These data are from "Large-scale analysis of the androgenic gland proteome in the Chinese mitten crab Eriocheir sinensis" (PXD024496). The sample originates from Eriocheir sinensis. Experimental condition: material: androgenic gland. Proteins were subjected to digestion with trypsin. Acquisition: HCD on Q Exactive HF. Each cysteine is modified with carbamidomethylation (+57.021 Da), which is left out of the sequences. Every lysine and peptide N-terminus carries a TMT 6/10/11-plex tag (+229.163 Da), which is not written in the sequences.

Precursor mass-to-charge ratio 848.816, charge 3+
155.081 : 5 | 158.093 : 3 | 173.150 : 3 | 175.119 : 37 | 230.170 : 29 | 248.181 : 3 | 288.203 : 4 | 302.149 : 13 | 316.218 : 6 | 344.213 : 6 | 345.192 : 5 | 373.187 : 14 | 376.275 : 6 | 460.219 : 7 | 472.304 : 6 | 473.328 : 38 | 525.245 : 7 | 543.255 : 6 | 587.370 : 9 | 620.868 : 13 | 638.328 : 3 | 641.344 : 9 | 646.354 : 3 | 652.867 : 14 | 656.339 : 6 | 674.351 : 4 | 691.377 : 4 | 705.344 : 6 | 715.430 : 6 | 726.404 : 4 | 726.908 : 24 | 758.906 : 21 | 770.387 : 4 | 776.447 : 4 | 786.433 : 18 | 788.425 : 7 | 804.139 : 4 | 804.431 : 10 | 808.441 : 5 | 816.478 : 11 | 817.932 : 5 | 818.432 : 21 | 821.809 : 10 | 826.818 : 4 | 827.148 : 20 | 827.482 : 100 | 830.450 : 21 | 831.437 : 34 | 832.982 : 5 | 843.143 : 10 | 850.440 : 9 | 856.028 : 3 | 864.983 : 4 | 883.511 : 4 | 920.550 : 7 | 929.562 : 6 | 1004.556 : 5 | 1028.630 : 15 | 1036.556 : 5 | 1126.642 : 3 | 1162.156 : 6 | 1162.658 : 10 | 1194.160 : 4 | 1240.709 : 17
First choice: NM(ox)VDELKPDVITQNPK, probability 99%
Molecular formula: C103[13C]12H193N24[15N]3O34S | Bond coverage: 11 of 15 | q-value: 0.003 | Measured neutral mass: 2543.426 Da | Residues the ladder does not order: M2-D4, L6-K7, P8-D9
What each peak is: 230.170 is whole tag | 316.218 is a1 | 344.213 is b1 | 376.275 is y1 | 473.328 is y2 | 587.370 is y3 | 641.344 is b4-CH4SO | 652.867 is b7++ | 705.344 is b4 | 715.430 is y4 | 758.906 is b9++ | 770.387 is b5-CH4SO | 808.441 is b10++ | 816.478 is y5 | 827.482 is precursor-CH4SO+++ | 843.143 is precursor-NH3+++ | 856.028 is y11++ | 864.983 is b11++ | 920.550 is y12++ | 929.562 is y6 | 1028.630 is y7 | 1036.556 is b14++ | 1240.709 is y9